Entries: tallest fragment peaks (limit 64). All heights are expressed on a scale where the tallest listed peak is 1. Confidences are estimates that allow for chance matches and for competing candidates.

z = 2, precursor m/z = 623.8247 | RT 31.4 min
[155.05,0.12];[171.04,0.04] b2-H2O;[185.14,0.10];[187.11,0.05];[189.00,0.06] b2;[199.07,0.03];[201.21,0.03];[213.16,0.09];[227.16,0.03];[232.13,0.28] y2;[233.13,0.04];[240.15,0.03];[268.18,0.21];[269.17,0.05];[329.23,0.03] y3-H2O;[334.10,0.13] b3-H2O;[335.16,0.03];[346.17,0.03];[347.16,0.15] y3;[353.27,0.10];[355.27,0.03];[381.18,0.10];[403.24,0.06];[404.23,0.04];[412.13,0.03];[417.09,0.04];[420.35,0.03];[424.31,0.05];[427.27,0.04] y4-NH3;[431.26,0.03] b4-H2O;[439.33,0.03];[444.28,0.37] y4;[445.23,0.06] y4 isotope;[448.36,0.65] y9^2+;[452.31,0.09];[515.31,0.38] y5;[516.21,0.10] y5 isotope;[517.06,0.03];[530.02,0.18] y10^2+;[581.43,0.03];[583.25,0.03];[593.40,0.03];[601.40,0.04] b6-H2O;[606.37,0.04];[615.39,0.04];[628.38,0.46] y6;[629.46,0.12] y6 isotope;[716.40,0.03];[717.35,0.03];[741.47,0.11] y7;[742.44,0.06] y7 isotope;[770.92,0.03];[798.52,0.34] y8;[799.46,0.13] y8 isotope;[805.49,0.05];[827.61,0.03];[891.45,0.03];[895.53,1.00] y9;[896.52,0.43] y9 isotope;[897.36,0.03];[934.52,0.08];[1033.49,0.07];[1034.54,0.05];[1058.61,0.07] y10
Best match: STYPGLIAPN[Deamidated]GR
Confidence: probable, 90%
Runners-up: none
Elemental formula: C55H87N15O18; Calculated monoisotopic mass: 1245.6354 Da; Mass error: -0.4 ppm; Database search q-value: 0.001; Neutral mass: 1245.635 Da; Residues the ladder does not order: S1-T2, G11-R12

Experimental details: The sample: organism: enrichment culture (Acetobacterium wieringae and Comamonas sp.); material: cells; medium: H2/bicarbonate minimal medium; treatment: no isoprene; time: 10 days. The sample was digested using trypsin. The spectra come from Orbitrap Fusion Lumos, and fragmentation was by HCD. Low-resolution MS/MS; allow 0.5 m/z on fragment masses.